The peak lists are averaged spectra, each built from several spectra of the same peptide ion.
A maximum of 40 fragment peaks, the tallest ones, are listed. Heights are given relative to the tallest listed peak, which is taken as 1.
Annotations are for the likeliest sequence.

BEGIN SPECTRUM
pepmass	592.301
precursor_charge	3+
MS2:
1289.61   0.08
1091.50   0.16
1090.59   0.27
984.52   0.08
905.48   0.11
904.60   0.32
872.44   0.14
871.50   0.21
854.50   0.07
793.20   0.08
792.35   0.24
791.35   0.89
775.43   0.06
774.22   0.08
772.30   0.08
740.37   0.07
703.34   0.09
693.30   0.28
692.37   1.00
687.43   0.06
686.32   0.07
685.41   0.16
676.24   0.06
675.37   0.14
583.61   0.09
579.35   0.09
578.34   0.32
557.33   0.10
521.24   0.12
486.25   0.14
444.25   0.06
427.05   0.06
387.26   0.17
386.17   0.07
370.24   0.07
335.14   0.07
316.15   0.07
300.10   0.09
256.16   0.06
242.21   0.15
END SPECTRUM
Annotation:
y2 335.14
y3 521.24
y4 578.34
y5 692.37
y6 791.35
y7 904.60
y8 1090.59
y10 1289.61
b3 242.21
b5 486.25
b6 557.33
b7 685.41
b8 871.50
b9 984.52
y5-17 675.37
b8-17 854.50
y4+i 579.35
y5-17+i 676.24
b7+i 686.32
y5+i 693.30
y6+i 792.35
b8+i 872.44
y7+i 905.48
y8+i 1091.50
Assignment: VAALMAQWLVNGWC[+57.0215]R
Confidence: 0.99
Formula: C80H123N23O19S2
Explained intensity: 81%
Bonds covered: 10 of 14
From protein: Ribosomal RNA large subunit methyltransferase M (rlmM, P0ADR6)
Order not fixed by the main ion series: V1-A3, L4-M5, C14-R15

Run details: The analysed material came from Escherichia coli. Ion dissociation was performed by HCD. Fragment tolerance: 0.5 m/z.